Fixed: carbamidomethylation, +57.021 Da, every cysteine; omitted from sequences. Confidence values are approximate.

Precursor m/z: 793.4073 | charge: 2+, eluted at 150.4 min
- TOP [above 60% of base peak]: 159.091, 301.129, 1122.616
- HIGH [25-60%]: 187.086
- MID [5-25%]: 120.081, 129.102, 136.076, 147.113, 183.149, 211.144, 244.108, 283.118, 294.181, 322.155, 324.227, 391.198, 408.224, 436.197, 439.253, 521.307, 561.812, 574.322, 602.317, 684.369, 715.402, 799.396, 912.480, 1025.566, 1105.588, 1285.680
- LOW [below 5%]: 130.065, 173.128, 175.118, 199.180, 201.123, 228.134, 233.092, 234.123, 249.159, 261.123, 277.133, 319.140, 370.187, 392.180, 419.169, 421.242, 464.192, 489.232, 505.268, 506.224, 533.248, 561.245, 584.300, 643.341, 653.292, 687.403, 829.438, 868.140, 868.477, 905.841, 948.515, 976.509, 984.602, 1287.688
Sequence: GGWYPLIDYINFK
Confidence: secure
Formula: C79H108N16O19 | Calculated mass: 1584.7977 Da | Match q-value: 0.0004 | Measured neutral mass: 1584.800 Da
Interpreted peaks:
m/z 147.113: y1
m/z 294.181: y2
m/z 408.224: y3
m/z 521.307: y4
m/z 684.369: y5
m/z 799.396: y6
m/z 912.480: y7
m/z 1025.566: y8
m/z 1122.616: y9
m/z 561.812: y9++
m/z 1285.680: y10
m/z 643.341: y10++
m/z 301.129: b3
m/z 464.192: b4
m/z 561.245: b5
m/z 129.102: y1-H2O
m/z 391.198: y3-NH3
m/z 1105.588: y9-NH3
m/z 283.118: b3-H2O
m/z 436.197: a4
m/z 533.248: a5
m/z 183.149: internal PL-CO
m/z 211.144: internal PL
m/z 228.134: internal IN
m/z 244.108: internal GW
m/z 261.123: internal YP
m/z 324.227: internal PLI
m/z 392.180: internal IDY
m/z 439.253: internal PLID
m/z 505.268: internal LIDY
m/z 506.224: internal DYIN
m/z 602.317: internal PLIDY
m/z 715.402: internal PLIDYI
m/z 120.081: immonium F
m/z 136.076: immonium Y
m/z 159.091: immonium W

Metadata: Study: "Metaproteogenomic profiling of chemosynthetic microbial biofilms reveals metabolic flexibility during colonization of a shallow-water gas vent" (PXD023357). Enzyme: trypsin.